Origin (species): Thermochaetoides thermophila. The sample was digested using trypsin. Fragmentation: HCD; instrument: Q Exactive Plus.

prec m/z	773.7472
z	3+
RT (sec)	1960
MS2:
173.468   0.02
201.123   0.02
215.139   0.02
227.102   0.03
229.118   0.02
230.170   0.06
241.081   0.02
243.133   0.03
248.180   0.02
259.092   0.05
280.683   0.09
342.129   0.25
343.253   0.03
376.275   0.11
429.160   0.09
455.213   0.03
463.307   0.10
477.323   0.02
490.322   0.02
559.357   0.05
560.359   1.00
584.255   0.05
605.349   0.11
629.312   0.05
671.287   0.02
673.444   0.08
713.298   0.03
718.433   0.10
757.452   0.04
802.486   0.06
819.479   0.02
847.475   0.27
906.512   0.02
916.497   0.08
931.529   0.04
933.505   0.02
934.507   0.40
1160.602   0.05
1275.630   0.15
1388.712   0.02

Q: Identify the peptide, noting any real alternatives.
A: {"[+229.1629]-IFDIESPEDLEEIPSK[+229.1629]": 0.99}

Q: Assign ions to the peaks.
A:
376.275 y1
463.307 y2
560.359 y3
280.683 y3 2+
673.444 y4
802.486 y5
931.529 y6
343.253 b1
490.322 b2
605.349 b3
718.433 b4
847.475 b5
934.507 b6
1160.602 b8
1275.630 b9
1388.712 b10
916.497 b6-H2O
819.479 a5
906.512 a6
201.123 DI-CO internal
215.139 IE-CO internal
227.102 PE internal
229.118 DI internal
241.081 EE-H2O internal
243.133 IE internal
259.092 EE internal
342.129 PED internal
429.160 SPED internal
455.213 PEDL internal
584.255 PEDLE internal
713.298 PEDLEE internal
230.170 intact tag

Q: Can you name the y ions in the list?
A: y1, y2, y3, y4, y5 and y6.

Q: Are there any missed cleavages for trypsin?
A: There are none.